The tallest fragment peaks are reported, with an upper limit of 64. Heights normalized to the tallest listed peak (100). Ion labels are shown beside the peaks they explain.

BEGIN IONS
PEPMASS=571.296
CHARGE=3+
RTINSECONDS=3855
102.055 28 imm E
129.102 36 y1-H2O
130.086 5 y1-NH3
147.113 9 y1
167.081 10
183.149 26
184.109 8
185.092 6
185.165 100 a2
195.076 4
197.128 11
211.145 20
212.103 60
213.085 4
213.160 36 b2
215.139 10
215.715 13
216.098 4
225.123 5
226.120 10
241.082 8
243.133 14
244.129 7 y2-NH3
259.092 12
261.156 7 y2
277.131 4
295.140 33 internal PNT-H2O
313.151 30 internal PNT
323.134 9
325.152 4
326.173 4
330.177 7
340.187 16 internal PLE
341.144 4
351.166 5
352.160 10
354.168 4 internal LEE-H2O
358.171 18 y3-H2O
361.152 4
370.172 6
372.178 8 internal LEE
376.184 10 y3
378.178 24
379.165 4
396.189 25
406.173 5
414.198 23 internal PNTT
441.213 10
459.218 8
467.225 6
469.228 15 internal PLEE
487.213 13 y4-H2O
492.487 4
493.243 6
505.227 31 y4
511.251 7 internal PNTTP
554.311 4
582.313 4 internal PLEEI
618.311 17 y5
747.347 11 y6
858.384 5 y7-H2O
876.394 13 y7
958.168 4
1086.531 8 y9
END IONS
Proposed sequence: IVPNTTPLEEIES(+27.99)NK
Estimated confidence: 90%
PTMs: formylation on S13 | Elemental formula: C74H122N18O28 | Bond coverage: 9 of 14 | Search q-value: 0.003 | Protein: GMP synthase [glutamine-hydrolyzing] subunit A (guaAA, Q58970) | Residues: 28-42 | Precursor neutral mass: 1710.866 Da

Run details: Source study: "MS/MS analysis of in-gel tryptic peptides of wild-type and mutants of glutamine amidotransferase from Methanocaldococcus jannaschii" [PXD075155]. Biological source: Methanocaldococcus jannaschii. Protein digestion was performed with trypsin. Instrument of acquisition: Q Exactive HF.